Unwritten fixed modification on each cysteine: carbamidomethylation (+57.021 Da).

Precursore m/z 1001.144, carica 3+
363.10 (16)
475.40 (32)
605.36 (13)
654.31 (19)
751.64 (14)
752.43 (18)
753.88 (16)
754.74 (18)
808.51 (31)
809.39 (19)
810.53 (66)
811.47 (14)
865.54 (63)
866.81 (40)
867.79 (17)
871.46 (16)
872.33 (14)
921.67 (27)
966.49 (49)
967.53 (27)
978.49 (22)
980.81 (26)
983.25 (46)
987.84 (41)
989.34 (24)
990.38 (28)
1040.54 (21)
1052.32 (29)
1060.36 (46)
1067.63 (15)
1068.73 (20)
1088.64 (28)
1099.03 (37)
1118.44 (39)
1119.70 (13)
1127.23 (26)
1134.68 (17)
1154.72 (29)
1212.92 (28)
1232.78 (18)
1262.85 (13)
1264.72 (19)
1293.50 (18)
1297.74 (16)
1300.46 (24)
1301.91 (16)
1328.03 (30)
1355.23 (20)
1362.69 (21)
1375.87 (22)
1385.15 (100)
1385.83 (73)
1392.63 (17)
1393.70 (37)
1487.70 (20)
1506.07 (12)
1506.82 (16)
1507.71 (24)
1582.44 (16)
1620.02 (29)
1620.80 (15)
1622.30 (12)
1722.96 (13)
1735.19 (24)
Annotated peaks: 475.40 y5 | 751.64 y7 +FE | 808.51 y8 +G | 865.54 y9 +G | 966.49 y10 +T | 1067.63 y11 +T | 1154.72 y12 +S | 1127.23 y22^2+ | 1300.46 y26^2+ | 1393.70 b13 | 1506.82 b14 +L | 753.88 b14^2+ | 810.53 b15^2+ +I | 866.81 b16^2+ +I | 1060.36 b20-H2O^2+ | 1088.64 b21-H2O^2+ | 1375.87 b27-H2O^2+ | 809.39 y8 M+1 | 967.53 y10 M+1
Matches: {"[Formyl]-NM[Oxidation]ITGTSQADCAVLIIDSTTGGFEAGISK": "20%", "NM[Oxidation]ITGTS[Formyl]QADCAVLIIDSTTGGFEAGISK": "10%"}
The peaks do not settle the modification site.

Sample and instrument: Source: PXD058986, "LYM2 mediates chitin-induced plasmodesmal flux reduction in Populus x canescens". Sample origin: Populus tremula x Populus alba. Recorded for this sample: strain: INRA 717-1B4; material: leaf; extract: chitin bead affinity pull-down, SDS-PAGE gel slice in-gel tryptic digest. The protein sample was treated with trypsin for digestion. Measured on LTQ Orbitrap Velos. Fragments were measured at unit resolution, so match them within 0.5 m/z.